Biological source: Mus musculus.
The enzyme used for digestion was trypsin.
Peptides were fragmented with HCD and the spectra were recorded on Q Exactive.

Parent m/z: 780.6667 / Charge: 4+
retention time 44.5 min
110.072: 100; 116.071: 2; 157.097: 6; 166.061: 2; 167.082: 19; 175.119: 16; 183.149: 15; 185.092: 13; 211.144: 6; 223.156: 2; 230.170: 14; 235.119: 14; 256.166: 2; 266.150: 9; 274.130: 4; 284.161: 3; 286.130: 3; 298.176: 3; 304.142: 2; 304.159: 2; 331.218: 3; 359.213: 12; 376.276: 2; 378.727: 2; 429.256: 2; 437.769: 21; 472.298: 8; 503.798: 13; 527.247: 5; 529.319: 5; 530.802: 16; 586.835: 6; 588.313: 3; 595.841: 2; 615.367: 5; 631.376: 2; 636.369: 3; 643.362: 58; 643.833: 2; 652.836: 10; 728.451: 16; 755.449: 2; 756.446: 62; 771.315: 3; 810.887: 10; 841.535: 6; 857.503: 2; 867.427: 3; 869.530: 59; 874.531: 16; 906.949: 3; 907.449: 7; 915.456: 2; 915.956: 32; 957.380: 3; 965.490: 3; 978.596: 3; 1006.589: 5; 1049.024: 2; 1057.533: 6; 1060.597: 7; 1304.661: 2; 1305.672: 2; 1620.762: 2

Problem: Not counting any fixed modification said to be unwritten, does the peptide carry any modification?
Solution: Yes, as follows: a TMT 6/10/11-plex tag on the N-terminus and a TMT 6/10/11-plex tag on K21.

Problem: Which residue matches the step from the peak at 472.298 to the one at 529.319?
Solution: Observed difference: 57.021. Matching residue: glycine (G). Residue mass: 57.021.

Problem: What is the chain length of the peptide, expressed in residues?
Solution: Peptide length = 24 residues.

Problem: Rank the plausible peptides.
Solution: {"[+229.1629]-EIGNLLHPSVPISNDEDADNK[+229.1629]VER": "99%"}

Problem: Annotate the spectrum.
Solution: 175.119 y1, 304.159 y2, 874.531 y5, 437.769 y5^2, 1060.597 y7, 530.802 y7^2, 588.313 y8^2, 1304.661 y9, 652.836 y9^2, 1620.762 y12, 810.887 y12^2, 867.427 y13^2, 915.956 y14^2, 965.490 y15^2, 1057.533 y17^2, 359.213 b1, 472.298 b2, 529.319 b3, 643.362 b4, 756.446 b5, 869.530 b6, 1006.589 b7, 503.798 b7^2, 595.841 b9^2, 857.503 y5-17, 429.256 y5-17^2, 643.833 y9-18^2, 906.949 y14-18^2, 907.449 y14-17^2, 1049.024 y17-17^2, 586.835 b9-18^2, 636.369 b10-18^2, 331.218 a1, 615.367 a4, 728.451 a5, 841.535 a6, 978.596 a7, 157.097 internal PS-28, 167.082 internal PS-18, 183.149 internal PI-28, 185.092 internal PS, 211.144 internal PI, 235.119 internal HP, 266.150 internal PSV-18, 284.161 internal PSV, 298.176 internal PIS, 527.247 internal PISND, 110.072 Imm-H, 230.170 intact tag, 1305.672 y9 13C

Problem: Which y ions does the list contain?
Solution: y1, y2, y5, y7, y8, y9, y12, y13, y14, y15 and y17.

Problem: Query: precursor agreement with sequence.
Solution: Calc. m/z 780.6648, error +2.4 ppm.

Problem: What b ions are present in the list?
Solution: b1, b2, b3, b4, b5, b6, b7 and b9.